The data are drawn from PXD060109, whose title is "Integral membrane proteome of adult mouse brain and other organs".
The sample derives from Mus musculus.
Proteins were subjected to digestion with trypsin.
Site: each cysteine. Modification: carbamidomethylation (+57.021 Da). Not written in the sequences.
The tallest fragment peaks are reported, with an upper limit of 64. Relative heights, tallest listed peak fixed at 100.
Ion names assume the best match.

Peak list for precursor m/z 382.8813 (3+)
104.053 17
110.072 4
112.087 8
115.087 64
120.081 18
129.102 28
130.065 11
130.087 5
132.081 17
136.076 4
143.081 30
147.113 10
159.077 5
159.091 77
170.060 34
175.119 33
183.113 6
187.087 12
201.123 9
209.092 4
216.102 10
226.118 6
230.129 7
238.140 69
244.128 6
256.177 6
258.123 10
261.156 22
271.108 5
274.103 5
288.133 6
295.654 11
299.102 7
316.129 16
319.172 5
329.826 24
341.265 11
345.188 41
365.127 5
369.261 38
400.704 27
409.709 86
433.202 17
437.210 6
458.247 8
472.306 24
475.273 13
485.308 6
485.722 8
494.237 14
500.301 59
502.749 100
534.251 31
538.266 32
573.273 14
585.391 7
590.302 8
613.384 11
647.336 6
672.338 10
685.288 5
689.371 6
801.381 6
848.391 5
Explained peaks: y1 = 147.113, y2 = 261.156, y4 = 433.202, y5 = 534.251, y6 = 647.336, b2 = 256.177, b3 = 369.261, b4 = 500.301, b5 = 613.384, y1-18 = 129.102, y1-17 = 130.087, y2-17 = 244.128, b2-17^2 = 120.081, a3 = 341.265, a4 = 472.306, a5 = 585.391, TGD internal = 274.103, imm M = 104.053, imm R-17 = 112.087
ID: RVIMITGDNK (0.99)
Error: -0.5 ppm; Cleavages seen: 7 of 9; Measured neutral mass: 1145.622 Da; Peptide ends: one end was not made by the enzyme; Stretches of unproven order: R1-V2, G7-D8